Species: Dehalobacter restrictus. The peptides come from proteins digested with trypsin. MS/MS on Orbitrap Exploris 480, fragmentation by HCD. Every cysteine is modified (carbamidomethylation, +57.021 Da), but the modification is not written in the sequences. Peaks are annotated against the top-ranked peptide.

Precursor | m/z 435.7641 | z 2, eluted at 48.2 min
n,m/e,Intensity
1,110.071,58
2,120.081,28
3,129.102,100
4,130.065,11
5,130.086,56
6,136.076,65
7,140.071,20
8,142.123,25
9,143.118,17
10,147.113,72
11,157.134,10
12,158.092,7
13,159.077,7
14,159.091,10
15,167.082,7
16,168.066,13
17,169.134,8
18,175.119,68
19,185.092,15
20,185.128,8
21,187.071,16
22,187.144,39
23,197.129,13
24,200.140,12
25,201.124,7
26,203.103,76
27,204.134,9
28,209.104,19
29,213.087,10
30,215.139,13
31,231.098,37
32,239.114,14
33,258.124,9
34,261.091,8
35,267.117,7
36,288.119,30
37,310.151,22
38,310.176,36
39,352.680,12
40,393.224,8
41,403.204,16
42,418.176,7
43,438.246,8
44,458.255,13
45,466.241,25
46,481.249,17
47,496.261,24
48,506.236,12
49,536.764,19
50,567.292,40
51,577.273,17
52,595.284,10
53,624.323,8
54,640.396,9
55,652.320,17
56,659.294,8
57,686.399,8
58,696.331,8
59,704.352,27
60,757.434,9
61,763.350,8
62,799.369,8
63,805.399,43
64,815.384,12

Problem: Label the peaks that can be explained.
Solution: 147.113 y1, 686.399 y6, 757.434 y7, 185.128 b2, 393.224 b4, 129.102 y1-H2O, 130.086 y1-NH3, 157.134 a2, 110.071 imm H, 120.081 imm F

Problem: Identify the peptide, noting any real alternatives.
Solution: {"LAAHLAFK": "firm, 98%"}

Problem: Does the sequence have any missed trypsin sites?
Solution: No.

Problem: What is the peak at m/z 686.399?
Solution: The identity of the m/z 686.399 peak is y6: the last 6 residues (AHLAFK), charge 1+.

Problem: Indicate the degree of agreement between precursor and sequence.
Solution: The calculated m/z comes out at 435.7634, for an error of +1.5 ppm.